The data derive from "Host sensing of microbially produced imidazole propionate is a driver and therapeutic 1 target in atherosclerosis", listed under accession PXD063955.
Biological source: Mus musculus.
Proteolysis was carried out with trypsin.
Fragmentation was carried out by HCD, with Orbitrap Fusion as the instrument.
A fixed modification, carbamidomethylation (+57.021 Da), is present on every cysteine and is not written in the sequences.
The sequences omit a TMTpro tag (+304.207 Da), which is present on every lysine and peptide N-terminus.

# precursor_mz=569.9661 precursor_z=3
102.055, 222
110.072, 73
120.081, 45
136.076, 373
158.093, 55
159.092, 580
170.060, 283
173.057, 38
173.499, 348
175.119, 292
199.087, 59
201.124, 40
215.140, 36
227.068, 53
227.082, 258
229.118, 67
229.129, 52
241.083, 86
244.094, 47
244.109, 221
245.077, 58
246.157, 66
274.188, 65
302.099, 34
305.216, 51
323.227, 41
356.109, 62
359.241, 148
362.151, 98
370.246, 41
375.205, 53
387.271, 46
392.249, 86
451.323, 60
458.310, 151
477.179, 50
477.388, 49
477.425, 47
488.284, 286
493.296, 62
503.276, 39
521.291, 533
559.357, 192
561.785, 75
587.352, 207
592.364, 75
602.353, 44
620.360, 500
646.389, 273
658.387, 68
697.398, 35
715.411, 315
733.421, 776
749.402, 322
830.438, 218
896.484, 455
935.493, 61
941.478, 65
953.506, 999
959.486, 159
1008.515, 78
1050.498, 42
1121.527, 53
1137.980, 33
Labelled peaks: 521.291 is b(2), 620.360 is b(3), 749.402 is b(4), 715.411 is y(7), 175.119 is y(1), 488.284 is y(4), 102.055 is immonium E, 830.438 is y(8), 587.352 is y(5), 959.486 is y(9), 359.241 is y(3), 392.249 is b(1), 592.364 is a(3), 658.387 is y(6), 246.157 is y(2), 941.478 is y(9)-H2O, 493.296 is a(2), 158.093 is y(1)-NH3, 1121.527 is b(8), 229.129 is y(2)-NH3, 305.216 is tag ion, 244.094 is int N[Deamidated]GA, 602.353 is b(3)-H2O, 1050.498 is b(7), 503.276 is b(2)-H2O, 697.398 is y(7)-H2O, 302.099 is int EN[Deamidated]G
ID: SEVEEN[Deamidated]GAVEIAR
Confidence in the match: 0.99
Modifications: deamidation on N6; Theoretical neutral mass: 1706.8647 Da; Explained intensity: 39%; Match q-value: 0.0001; Protein's organism: Mus musculus; Neutral mass: 1706.876 Da; Residues the ladder does not order: none